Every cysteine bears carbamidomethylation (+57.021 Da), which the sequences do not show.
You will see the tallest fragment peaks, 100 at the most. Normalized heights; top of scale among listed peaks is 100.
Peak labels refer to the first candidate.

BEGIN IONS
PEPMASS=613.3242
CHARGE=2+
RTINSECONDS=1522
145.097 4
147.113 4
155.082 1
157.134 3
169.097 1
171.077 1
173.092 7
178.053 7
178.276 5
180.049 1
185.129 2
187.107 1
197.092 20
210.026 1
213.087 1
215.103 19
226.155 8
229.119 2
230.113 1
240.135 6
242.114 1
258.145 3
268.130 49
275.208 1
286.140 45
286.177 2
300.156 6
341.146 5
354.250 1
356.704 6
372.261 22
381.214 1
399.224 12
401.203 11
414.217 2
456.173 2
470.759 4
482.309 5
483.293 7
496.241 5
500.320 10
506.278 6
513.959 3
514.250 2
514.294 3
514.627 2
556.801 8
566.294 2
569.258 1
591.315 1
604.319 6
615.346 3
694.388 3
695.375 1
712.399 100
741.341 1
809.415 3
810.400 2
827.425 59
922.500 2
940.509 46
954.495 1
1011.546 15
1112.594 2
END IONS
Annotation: y1 +K (147.113), y5 (615.346), y6 +P (712.399), y6²⁺ (356.704), y8 +EV (940.509), y8²⁺ (470.759), b3 +ADV (286.140), b5 +EV (514.250), y6-H2O (694.388), y6-NH3 (695.375), y8-H2O (922.500), b3-H2O (268.130), b5-H2O (496.241), a3 (258.145), p-H2O²⁺ (604.319), DV-CO internal (187.107), DV internal (215.103), VE internal (229.119), PPEKN internal (566.294)
Sequence: ADVEVPPEKNK (prob. 90%)
Calculated mass: 1224.6350 Da; Precursor error: -1.0 ppm; Matched intensity: 53%; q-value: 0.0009; Source protein: Adipocyte enhancer-binding protein 1 (Aebp1, Q640N1); Organism: Mus musculus; Observed mass: 1224.634 Da

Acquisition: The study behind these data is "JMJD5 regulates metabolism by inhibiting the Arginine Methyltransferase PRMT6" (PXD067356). Species in the dataset: Homo sapiens and Mus musculus. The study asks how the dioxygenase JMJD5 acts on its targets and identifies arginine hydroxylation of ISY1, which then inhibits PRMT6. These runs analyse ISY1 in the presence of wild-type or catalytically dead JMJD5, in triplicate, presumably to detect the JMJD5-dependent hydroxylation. Sample details: genotype: JMJD5 wild type. Enzyme: trypsin. MS/MS on Orbitrap Fusion Lumos, fragmentation by HCD.